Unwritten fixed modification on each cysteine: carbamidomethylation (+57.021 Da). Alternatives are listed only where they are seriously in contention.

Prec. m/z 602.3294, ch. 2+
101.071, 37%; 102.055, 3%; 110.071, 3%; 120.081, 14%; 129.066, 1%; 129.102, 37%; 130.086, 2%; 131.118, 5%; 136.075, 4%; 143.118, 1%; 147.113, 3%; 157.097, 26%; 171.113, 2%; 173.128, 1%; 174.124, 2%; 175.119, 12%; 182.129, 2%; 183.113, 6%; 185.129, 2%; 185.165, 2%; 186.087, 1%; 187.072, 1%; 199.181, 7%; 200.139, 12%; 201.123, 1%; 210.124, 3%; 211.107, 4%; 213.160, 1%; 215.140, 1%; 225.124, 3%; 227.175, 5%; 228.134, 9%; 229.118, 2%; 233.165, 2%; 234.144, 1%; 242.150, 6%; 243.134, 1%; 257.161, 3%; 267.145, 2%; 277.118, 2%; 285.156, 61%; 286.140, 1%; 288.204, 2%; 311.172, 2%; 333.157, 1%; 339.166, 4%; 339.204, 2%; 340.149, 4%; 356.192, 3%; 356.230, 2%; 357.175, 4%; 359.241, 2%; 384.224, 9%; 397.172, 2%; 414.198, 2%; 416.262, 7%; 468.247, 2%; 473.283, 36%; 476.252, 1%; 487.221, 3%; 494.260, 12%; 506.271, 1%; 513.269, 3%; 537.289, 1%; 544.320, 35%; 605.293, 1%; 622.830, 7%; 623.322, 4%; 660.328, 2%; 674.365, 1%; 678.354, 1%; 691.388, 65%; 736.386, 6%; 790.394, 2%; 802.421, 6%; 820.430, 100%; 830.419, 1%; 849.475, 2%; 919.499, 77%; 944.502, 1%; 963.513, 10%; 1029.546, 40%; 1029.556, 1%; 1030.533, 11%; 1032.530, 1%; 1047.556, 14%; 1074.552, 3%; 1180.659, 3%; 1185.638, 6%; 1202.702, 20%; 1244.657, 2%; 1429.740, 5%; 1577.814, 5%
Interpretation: GVQVEFAGGALR
Certainty: very strong
Modifications: none
Theoretical neutral mass: 1202.6408 Da
Error: +2.9 ppm
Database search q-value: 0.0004
Neutral mass: 1202.644 Da
Peak assignments: y8+ 820.43, y9+ 919.50, y7+ 691.39, b3+ 285.16, a2+ 129.10, imm Q 101.07, y5+ 473.28, y6+ 544.32, b2+ 157.10, imm F 120.08, y10+ 1047.56, int VQ-CO 200.14, y1+ 175.12, y10-NH3+ 1030.53, int VQ 228.13, b4+ 384.22, y4+ 416.26, int GAL 242.15, y8-H2O+ 802.42, int QVE 357.18, int QVE-H2O 339.17, int VE-H2O 211.11, a3+ 257.16, imm E 102.06, b5+ 513.27, y2+ 288.20, a4+ 356.23, int VE 229.12, b6+ 660.33, int AL 185.13, y3+ 359.24, int EF 277.12, b3-H2O+ 267.15, int FAGG 333.16, int AGG 186.09, int AG 129.07, y7-NH3+ 674.37, int VE-CO 201.12

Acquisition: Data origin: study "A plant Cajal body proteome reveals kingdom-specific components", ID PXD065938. The sample was prepared from Nicotiana benthamiana. Sample conditions: material: leaf nuclear fractions and isolated Cajal bodies; extract: fluorescence-activated sorted nuclei and particles, crosslink reversed; method: label-free, Orbitrap Exploris 480, top20 HCD; pooled peak list. The protease here was trypsin. Charge deconvolution was applied to those fragments whose charge was readable.